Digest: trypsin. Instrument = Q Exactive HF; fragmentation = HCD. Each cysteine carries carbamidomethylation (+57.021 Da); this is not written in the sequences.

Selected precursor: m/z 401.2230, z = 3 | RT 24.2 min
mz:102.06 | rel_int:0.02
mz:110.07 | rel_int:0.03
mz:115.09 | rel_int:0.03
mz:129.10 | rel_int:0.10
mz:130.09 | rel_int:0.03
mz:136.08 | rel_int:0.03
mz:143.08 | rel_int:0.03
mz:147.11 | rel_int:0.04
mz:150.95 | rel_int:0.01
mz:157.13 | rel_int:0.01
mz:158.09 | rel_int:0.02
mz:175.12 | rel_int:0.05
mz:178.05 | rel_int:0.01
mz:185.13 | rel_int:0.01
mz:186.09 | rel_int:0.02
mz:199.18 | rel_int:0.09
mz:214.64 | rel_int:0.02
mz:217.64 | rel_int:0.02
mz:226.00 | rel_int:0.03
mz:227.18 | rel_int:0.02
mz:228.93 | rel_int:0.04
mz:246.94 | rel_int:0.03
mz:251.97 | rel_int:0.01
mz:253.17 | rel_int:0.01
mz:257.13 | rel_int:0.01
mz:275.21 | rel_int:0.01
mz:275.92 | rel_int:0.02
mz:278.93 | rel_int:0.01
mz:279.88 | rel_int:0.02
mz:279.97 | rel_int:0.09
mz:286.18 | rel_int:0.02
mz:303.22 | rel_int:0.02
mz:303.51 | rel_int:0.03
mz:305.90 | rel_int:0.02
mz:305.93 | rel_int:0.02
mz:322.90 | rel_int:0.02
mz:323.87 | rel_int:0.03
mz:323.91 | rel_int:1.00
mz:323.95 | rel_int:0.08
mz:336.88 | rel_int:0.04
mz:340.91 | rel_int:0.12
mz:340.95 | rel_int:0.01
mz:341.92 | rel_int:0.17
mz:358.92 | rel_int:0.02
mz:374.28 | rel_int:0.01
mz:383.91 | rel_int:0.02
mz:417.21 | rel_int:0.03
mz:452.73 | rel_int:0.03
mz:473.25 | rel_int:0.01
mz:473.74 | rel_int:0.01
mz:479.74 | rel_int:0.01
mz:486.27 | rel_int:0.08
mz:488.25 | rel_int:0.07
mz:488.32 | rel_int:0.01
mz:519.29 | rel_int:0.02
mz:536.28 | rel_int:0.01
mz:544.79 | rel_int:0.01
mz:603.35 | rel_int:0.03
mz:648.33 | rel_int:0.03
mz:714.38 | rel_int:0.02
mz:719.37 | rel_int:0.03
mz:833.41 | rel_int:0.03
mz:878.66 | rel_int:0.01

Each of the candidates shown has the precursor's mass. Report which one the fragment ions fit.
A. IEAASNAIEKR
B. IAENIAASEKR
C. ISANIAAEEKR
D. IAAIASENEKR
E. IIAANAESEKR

Answer: E (IIAANAESEKR). Matching the b and y ions to the spectrum gives 3 for A, 5 for B, 3 for C, 7 for D and 11 for E.

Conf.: 0.99
Identified fragments:
199.18  a2
488.25  y9^2
175.12  y1
648.33  y5
719.37  y6
417.21  y7^2
452.73  y8^2
833.41  y7
519.29  y4
227.18  b2
303.22  y2
102.06  immonium E
158.09  y1-NH3
544.79  y10^2
536.28  y10-NH3^2
479.74  y9-NH3^2
Probable co-eluting peptide: LRSEIDNVKK, charge 3, m/z 401.24; its peaks: y1 147.11, y2 275.21, b4 486.27, y4 488.32, y5 603.35, b6 714.38